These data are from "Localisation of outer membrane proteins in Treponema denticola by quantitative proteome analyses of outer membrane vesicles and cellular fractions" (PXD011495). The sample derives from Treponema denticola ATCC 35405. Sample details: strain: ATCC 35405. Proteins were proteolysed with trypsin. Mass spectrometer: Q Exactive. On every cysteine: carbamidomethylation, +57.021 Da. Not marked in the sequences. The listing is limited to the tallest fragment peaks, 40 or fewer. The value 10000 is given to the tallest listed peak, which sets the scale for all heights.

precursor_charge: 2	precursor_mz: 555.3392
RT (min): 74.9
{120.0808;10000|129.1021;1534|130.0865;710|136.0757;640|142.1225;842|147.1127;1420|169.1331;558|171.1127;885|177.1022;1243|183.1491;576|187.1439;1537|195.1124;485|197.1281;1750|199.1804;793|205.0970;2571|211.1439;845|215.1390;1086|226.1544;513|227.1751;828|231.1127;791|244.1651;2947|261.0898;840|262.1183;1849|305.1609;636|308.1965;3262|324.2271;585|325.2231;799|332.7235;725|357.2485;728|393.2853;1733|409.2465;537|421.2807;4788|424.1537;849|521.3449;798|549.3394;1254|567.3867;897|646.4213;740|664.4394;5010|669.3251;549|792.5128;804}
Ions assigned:
ion	m/z
y1 +K	147.1127
y2 +P	244.1651
y3 +L	357.2485
y5 +PL	567.3867
y6 +P	664.4394
y6++	332.7235
b2 +LG	171.1127
y1-H2O	129.1021
y1-NH3	130.0865
y2-H2O	226.1544
int GF-CO	177.1022
int PL-CO	183.1491
int PP	195.1124
int LL-CO	199.1804
int GF	205.0970
int PL	211.1439
int LL	227.1751
int GFG	262.1183
int PPL	308.1965
int PLL	324.2271
int PPLL	421.2807
imm F	120.0808
Call: LGFGAPPLLPK
Reliability: high, 99%
Error: -0.6 ppm
Share of listed intensity explained: 72%
Bond coverage: 6 of 10
Protein: Alcohol dehydrogenase, iron-containing (TDE_1915, Q73LF0)
Order not fixed by the main ion series: L1-G2, F3-A5, P7-L8